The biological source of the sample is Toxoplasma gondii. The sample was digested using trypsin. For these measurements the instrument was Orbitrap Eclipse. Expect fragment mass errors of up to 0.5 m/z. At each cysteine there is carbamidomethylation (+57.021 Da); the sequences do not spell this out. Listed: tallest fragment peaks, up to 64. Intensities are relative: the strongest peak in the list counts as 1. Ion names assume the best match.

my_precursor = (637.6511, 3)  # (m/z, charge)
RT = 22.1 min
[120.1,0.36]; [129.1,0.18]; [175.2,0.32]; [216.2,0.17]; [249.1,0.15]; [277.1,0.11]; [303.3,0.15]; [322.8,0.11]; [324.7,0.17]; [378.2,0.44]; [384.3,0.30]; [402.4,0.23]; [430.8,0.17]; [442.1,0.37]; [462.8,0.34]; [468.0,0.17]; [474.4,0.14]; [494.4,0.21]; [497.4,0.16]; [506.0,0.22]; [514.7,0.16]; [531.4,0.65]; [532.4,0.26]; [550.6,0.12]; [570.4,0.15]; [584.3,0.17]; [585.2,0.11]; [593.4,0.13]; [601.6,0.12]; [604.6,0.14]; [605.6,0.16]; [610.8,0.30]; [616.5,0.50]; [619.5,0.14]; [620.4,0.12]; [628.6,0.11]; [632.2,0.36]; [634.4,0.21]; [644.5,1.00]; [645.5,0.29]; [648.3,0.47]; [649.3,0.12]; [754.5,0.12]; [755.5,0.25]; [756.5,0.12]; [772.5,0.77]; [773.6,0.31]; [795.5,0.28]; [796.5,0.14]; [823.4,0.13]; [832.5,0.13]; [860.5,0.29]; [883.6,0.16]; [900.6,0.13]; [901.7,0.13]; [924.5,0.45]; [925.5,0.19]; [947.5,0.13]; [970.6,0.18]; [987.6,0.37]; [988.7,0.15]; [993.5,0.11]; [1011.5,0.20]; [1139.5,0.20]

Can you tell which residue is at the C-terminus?
Arginine (R).

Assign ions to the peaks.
{"120.1": "Imm-F", "175.2": "y1", "249.1": "b2", "303.3": "y2", "322.8": "y5^2+", "324.7": "b5^2+", "384.3": "y3-18", "402.4": "y3", "462.8": "b7^2+", "494.4": "y8^2+", "531.4": "y4", "532.4": "y4 isotope", "570.4": "b9^2+", "634.4": "b10^2+", "644.5": "y5", "645.5": "y5 isotope", "648.3": "b5", "649.3": "b5 isotope", "755.5": "b12^2+ or y6-17", "772.5": "y6", "773.6": "y6 isotope", "795.5": "b6", "796.5": "b6 isotope", "883.6": "y7-17", "900.6": "y7", "924.5": "b7", "925.5": "b7 isotope", "970.6": "y8-17", "987.6": "y8", "988.7": "y8 isotope", "1011.5": "b8", "1139.5": "b9"}

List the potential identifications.
TM[Oxidation]RQDFESQQLEVKR
Est. probability: 99%
Other possibilities: none found

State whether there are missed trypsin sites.
Yes, 2; the enzyme did not cut after R3 and K14.

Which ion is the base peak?
The ion observed at m/z 644.5 is y5. It represents the last 5 residues (LEVKR), charge 1+.

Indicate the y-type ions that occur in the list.
y1, y2, y3, y4, y5, y6, y7 and y8.

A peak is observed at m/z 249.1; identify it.
That's b2 at m/z 249.1, in other words the first 2 residues (TM), charge 1+.